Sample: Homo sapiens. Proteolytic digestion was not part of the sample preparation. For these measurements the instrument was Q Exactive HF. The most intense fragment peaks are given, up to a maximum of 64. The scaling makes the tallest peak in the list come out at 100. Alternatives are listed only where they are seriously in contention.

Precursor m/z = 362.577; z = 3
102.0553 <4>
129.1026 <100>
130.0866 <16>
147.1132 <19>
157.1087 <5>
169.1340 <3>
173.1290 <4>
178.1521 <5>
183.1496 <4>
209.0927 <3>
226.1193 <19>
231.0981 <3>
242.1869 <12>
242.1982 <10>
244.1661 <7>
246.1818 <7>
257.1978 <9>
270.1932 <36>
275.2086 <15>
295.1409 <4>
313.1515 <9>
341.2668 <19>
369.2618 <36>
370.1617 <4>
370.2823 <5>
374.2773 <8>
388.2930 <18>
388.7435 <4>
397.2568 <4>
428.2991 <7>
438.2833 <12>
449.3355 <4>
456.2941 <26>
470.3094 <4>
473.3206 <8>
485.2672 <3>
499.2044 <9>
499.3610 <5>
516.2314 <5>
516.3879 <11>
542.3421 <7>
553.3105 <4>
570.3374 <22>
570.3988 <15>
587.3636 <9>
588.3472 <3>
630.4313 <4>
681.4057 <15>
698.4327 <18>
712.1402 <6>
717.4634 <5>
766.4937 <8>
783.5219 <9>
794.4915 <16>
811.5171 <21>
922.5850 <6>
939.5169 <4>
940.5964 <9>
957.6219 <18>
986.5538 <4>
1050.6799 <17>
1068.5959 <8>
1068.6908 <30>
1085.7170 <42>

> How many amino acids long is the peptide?
It has 9 residues.

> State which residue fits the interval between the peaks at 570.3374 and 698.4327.
They sit 128.0953 apart, and that matches lysine (K) (residue mass 128.0950).

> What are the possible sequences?
* RLVSNKLKK | 99%

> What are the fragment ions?
129.1026 y1-H2O | 130.0866 y1-NH3 | 147.1132 y1 | 242.1869 internal-KL | 242.1982 a2 | 257.1978 y2-H2O | 270.1932 b2 | 275.2086 y2 | 341.2668 a3 | 369.2618 b3 | 370.2823 y3-H2O | 388.2930 y3 | 397.2568 b7-H2O(2+) | 428.2991 a4 | 438.2833 b4-H2O | 456.2941 b4 | 470.3094 b8(2+) | 499.3610 y4-NH3 | 516.3879 y4 | 542.3421 a5 | 553.3105 b5-NH3 | 570.3374 b5 | 630.4313 y5 | 681.4057 b6-NH3 | 698.4327 b6 | 717.4634 y6 | 783.5219 a7 | 794.4915 b7-NH3 | 811.5171 b7 | 922.5850 b8-NH3 | 1085.7170 precursor

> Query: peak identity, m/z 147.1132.
The peak at m/z 147.1132 is y1: the last residue (K), charge 1+.

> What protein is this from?
40-kDa huntingtin-associated protein (F8A1, P23610), residues 27 to 35.

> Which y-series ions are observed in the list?
y1, y2, y3, y4, y5 and y6.